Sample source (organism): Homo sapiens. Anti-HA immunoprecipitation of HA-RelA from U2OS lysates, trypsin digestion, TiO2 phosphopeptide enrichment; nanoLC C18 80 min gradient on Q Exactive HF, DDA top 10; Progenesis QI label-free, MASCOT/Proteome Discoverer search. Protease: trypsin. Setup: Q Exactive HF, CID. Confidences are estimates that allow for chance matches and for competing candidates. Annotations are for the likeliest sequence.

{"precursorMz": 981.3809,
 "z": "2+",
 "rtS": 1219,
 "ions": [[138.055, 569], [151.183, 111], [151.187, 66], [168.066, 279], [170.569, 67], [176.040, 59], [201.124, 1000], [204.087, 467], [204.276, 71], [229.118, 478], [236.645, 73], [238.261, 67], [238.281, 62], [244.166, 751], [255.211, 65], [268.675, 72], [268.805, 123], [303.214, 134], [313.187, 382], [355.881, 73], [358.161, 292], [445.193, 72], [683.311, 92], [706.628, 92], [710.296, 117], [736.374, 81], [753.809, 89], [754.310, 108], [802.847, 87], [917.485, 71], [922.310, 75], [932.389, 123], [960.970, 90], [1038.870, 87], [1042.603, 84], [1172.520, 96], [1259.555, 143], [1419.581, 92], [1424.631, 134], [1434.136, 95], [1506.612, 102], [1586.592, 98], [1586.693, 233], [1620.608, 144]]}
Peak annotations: 244.166 is y2 +PK, 683.311 is y6, 229.118 is b2 +DL, 358.161 is b3 +E, 445.193 is b4 +S, 922.310 is b8, 313.187 is y3-98, 1172.520 is y11-98, 1259.555 is y12-98, 1419.581 is y13-98, 710.296 is y13-98(2+), 1506.612 is y14-98, 1586.592 is y14-18, 753.809 is y14-98(2+), 1620.608 is b15-98, 201.124 is a2, 932.389 is p-98(2+), 754.310 is y14-98(2+)+i
Putative peptide: DLESC[Carbamidomethyl]SDDDNQGSKS[Phospho]PK
P(correct): 98%
Modifications: carbamidomethylation on C5 and phosphorylation on S15
Monoisotopic mass: 1960.7357 Da
Error: +5.9 ppm
Cleavages seen: 6 of 16
Protein: G patch domain-containing protein 4 (GPATCH4, Q5T3I0)
Organism: Homo sapiens
Observed mass: 1960.747 Da
Stretches of unproven order: D1-L2, C5-D8, D9-Q11, G12-S15, P16-K17